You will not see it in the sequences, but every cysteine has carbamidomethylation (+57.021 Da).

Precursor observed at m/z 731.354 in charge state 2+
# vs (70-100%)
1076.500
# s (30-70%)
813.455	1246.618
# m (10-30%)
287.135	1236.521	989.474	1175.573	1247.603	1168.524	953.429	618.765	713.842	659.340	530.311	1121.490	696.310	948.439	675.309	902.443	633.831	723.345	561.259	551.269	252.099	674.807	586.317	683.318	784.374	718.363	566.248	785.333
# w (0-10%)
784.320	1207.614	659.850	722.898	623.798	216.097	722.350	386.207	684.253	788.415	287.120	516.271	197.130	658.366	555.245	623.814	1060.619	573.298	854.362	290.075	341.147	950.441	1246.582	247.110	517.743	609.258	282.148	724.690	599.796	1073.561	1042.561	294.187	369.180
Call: SQAVSSDEQHVFK
Est. probability: 99%
PTMs: none
Calculated monoisotopic mass: 1460.6896 Da
Intensity explained: 36%
Cleavages seen: 8 of 12
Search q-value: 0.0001
Precursor neutral mass: 1460.693 Da
Stretches of unproven order: S1-Q2, D7-E8, H10-V11, F12-K13
Identified fragments: b2 at 216.10, b3 at 287.14, y2 at 294.19, b4-NH3 at 369.18, b4 at 386.21, y4 at 530.31, y11²⁺ at 623.81, y5 at 658.37, parent-H2O²⁺ at 722.35, y7 at 902.44, y8 at 989.47, y9 at 1076.50, b11 at 1168.52, y10 at 1175.57, y11 at 1246.62

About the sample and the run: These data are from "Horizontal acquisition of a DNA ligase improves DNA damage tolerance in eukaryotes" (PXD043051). The biological material was derived from Adineta vaga. Digest: trypsin. Instrument = timsTOF Pro.